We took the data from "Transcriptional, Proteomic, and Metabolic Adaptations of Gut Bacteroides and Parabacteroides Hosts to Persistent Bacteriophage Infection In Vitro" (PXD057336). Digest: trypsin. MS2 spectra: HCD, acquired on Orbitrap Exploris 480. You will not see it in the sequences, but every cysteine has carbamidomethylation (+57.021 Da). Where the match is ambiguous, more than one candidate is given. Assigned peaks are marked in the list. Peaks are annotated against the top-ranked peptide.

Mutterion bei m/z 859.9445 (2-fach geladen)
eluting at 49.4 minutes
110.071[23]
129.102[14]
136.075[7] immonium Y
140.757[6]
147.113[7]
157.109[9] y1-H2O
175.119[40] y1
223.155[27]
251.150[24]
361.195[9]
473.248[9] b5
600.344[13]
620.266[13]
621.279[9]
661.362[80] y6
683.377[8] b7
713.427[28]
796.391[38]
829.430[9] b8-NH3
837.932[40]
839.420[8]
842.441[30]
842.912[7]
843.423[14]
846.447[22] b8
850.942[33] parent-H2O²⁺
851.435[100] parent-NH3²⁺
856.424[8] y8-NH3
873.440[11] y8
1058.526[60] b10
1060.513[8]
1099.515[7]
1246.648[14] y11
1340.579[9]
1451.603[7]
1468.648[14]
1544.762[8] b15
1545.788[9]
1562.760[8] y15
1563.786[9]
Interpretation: RSAGTPIYPDANSTLR - 0.90
Modifications: none
Chemical formula: C73H119N23O25
Calculated mass: 1717.8747 Da
Error: -0.2 ppm
Explained intensity: 53%
Bond coverage: 6 of 15
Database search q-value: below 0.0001
Observed mass: 1717.874 Da